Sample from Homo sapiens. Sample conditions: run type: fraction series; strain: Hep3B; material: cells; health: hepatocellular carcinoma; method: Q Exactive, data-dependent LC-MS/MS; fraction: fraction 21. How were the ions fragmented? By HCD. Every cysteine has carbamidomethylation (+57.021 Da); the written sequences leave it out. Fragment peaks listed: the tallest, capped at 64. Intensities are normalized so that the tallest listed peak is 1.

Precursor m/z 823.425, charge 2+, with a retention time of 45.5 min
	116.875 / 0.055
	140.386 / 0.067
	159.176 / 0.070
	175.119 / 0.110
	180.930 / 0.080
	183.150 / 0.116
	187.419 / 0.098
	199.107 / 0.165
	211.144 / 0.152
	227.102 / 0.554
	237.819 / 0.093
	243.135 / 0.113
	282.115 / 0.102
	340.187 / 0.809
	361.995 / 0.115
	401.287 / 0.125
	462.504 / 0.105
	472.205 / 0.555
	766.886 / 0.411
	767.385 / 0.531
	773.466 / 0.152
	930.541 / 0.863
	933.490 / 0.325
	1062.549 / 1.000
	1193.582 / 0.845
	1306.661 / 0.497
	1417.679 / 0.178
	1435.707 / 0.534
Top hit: LPELMECMLQLLR
Confidence: 99%
Elemental formula: C71H124N18O20S3
Calculated mass: 1644.8401 Da
Measured neutral mass: 1644.835 Da
Labelled peaks: 175.119 y1; 401.287 y3; 773.466 y6; 933.490 y7; 1062.549 y8; 1193.582 y9; 1306.661 y10; 1435.707 y11; 766.886 y12^2+; 211.144 b2; 340.187 b3; 1417.679 y11-H2O; 183.150 a2; 199.107 internal PE-CO; 227.102 internal PE; 243.135 internal EL; 767.385 y12^2+ iso1